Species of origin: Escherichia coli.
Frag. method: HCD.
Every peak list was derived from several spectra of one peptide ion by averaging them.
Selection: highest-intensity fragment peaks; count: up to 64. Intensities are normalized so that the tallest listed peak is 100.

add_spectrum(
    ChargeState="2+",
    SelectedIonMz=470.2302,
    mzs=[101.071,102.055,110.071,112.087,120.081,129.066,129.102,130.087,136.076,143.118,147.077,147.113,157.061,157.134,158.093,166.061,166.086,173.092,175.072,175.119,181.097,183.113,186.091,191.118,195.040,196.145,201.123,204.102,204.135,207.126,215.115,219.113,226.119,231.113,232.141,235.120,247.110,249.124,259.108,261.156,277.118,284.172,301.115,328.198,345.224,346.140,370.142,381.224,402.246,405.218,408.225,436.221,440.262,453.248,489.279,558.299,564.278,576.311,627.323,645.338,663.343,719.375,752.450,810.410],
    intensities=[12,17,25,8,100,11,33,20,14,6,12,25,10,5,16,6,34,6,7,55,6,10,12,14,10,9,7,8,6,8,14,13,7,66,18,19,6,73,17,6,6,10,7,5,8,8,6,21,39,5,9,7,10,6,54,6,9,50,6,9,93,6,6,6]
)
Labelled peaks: y(1) +R = 175.12; y(2) +G = 232.14; y(3) +L = 345.22; y(4) +G = 402.25; y(5) +S = 489.28; y(6) +S = 576.31; y(7) +S = 663.34; y(8) +F = 810.41; b(2) +EF = 277.12; y(1)-NH3 = 158.09; y(2)-NH3 = 215.12; y(3)-NH3 = 328.20; y(6)-H2O = 558.30; y(7)-H2O = 645.34; b(2)-H2O = 259.11; b(3)-H2O = 346.14; a(1) = 102.06; a(2) = 249.12; int. SS-CO = 147.08; int. SS-H2O = 157.06; int. SS = 175.07; imm. R-NH3 = 112.09; imm. F = 120.08
Best hit: EFSSSGLGR
Estimated probability: 99%
Mods: none | Elemental formula: C39H62N12O15 | Intensity explained: 55% | Protein: Long-chain fatty acid transport protein (fadL, P10384) | Protein positions: 32-40 | Order taken from the database: none